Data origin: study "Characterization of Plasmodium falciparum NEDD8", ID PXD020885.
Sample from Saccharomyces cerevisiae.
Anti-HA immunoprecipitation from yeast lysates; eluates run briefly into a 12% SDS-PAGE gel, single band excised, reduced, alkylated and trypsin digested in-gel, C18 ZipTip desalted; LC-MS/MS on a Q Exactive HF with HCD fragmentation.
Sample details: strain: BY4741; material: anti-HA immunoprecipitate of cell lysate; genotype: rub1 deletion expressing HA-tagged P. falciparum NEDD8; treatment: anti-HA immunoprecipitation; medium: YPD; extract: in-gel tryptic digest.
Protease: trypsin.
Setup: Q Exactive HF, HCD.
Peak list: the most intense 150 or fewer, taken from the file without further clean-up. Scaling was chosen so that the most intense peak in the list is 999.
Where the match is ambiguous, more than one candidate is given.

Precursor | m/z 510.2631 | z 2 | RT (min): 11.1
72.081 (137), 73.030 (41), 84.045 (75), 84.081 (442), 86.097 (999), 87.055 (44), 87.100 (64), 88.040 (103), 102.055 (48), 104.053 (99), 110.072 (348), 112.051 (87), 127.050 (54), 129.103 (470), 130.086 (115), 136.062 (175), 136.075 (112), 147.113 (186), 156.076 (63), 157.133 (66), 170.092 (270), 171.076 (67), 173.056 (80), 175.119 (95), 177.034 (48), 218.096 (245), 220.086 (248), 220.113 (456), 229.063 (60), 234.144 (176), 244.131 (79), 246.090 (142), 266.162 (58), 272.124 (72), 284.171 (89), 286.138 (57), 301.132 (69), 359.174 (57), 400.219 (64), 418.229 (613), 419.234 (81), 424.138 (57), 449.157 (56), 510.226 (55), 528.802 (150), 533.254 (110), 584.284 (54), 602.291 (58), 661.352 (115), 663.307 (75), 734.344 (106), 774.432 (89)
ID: NMLKDPSSK [very high, 99%]
PTMs: none | Molecular formula: C42H74N12O15S | Monoisotopic mass: 1018.5117 Da | Backbone bonds with an ion: 6 of 8 | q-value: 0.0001 | From protein: 2-isopropylmalate synthase (LEU4, P06208) | Location: 30-38 | Taxon: Saccharomyces cerevisiae | Neutral mass: 1018.512 Da | Residues whose order the peaks leave open: N1-M2, P6-S7
What each peak is: {"84.08": "imm(K-17)", "86.10": "imm(L/I)", "87.06": "a(1)", "87.10": "imm(L/I) iso1", "88.04": "imm(D)", "104.05": "imm(M)", "129.10": "y(1)-18", "130.09": "y(1)-17", "147.11": "y(1)", "218.10": "a(2)", "229.06": "b(2)-17", "234.14": "y(2)", "244.13": "int(KD)", "246.09": "b(2)", "272.12": "int(PSS)", "359.17": "b(3)", "400.22": "y(4)-18", "418.23": "y(4)", "419.23": "y(4) iso1", "533.25": "y(5)", "584.28": "b(5)-18", "602.29": "b(5)", "661.35": "y(6)", "774.43": "y(7)"}